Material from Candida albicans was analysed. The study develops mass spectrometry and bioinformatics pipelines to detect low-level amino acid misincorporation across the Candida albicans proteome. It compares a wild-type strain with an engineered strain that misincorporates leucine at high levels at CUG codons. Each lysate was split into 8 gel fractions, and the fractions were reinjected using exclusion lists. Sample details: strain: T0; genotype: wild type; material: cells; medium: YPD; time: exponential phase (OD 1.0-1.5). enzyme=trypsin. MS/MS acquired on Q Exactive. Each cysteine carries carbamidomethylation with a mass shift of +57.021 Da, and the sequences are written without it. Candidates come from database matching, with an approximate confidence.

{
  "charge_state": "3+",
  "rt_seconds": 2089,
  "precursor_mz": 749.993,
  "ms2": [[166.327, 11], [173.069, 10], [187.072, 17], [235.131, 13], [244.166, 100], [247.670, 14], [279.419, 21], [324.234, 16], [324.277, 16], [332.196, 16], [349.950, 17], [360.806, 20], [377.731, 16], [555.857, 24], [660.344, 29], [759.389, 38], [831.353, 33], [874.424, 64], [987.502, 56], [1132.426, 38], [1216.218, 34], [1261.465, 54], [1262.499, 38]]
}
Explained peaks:
m/z 187.072: int EG
m/z 244.166: y2
m/z 759.389: y7
m/z 874.424: y8
m/z 987.502: y9
m/z 1132.426: b10
m/z 1261.465: b11
Best hit: KAEDEEEDEGEIDETGLDPK
Assignment confidence: 0.90
Modifications: none
Explained intensity: 53%
Bonds covered: 5 of 19
From protein: Nascent polypeptide-associated complex subunit alpha (EGD2, Q5ANP2)
Location: 124-143
Species: Candida albicans
Precursor neutral mass: 2246.957 Da